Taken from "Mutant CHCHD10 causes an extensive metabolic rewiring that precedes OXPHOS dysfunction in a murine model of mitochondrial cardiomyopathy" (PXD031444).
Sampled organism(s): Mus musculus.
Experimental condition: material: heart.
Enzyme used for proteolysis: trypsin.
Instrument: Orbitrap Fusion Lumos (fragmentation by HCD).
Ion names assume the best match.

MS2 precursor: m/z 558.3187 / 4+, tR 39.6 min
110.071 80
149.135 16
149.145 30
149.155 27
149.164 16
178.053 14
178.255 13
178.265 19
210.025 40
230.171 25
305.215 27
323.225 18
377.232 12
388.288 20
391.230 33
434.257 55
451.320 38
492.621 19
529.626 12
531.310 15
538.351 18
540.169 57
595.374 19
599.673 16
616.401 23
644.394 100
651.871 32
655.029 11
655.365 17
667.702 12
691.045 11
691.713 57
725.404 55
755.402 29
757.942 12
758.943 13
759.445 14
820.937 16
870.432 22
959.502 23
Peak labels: [(451.320, "y1"), (538.351, "y2"), (595.374, "y3"), (755.402, "y4"), (870.432, "y5"), (651.871, "y6^2"), (725.404, "y7^2"), (529.626, "y8^3"), (599.673, "y10^3"), (434.257, "b1"), (531.310, "b2"), (644.394, "b3"), (391.230, "b4^2"), (492.621, "b7^3"), (616.401, "a3"), (110.071, "imm H"), (305.215, "tag ion")]
Leading candidate: [TMTpro]-EPLHFK[TMTpro]DC[Carbamidomethyl]GSK[TMTpro]
Posterior probability: 99%
Modifications: a TMTpro tag on the N-terminus, a TMTpro tag on K6, carbamidomethylation on C8 and a TMTpro tag on K11
Precursor mass error: +2.7 ppm
Share of listed intensity explained: 55%
Bond coverage: 10 of 10
Neutral mass: 2229.246 Da
Residues whose order the peaks leave open: none